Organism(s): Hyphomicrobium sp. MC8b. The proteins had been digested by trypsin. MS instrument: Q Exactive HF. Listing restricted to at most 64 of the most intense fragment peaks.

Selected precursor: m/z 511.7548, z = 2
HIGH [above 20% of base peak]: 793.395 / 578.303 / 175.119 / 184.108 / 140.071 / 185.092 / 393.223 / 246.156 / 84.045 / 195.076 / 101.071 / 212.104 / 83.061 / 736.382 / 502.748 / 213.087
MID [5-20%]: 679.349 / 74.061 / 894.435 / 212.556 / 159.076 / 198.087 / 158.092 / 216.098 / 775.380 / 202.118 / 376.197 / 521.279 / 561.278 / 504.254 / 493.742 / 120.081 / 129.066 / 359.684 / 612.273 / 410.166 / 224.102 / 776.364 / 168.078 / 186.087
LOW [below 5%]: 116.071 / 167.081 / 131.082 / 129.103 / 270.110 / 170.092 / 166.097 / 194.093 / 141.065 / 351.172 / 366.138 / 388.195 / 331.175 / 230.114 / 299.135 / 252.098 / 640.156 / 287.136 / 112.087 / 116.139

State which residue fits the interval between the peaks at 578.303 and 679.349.
That is a gap of 101.046, so it matches threonine (T) (residue mass 101.048).

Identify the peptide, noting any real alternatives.
QTGGTGQFAR
Posterior probability: 0.99

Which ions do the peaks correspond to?
y8 = 793.395, y5 = 578.303, y1 = 175.119, y3 = 393.223, y2 = 246.156, immonium Q-17 = 84.045, a1 = 101.071, b2-18 = 212.104, y7 = 736.382, precursor-18(2+) = 502.748, b2-17 = 213.087, y6 = 679.349, immonium T = 74.061, y9 = 894.435, int. TG = 159.076, int. TGG-18 = 198.087, y1-17 = 158.092, int. TGG = 216.098, y8-18 = 775.380, a2 = 202.118, y3-17 = 376.197, y4 = 521.279, y5-17 = 561.278, y4-17 = 504.254, immonium F = 120.081, y7-18(2+) = 359.684, b7-18 = 612.273, y8-17 = 776.364, int. GQ = 186.087, int. TG-28 = 131.082, b3-17 = 270.110, int. TG-18 = 141.065, y8-18(2+) = 388.195, y6-18(2+) = 331.175, b2 = 230.114, b3 = 287.136, immonium R-17 = 112.087

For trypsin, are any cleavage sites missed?
Zero missed sites.

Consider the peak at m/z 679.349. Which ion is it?
That peak, m/z 679.349, is y6: the last 6 residues (TGQFAR), charge 1+.

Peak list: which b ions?
b2 and b3.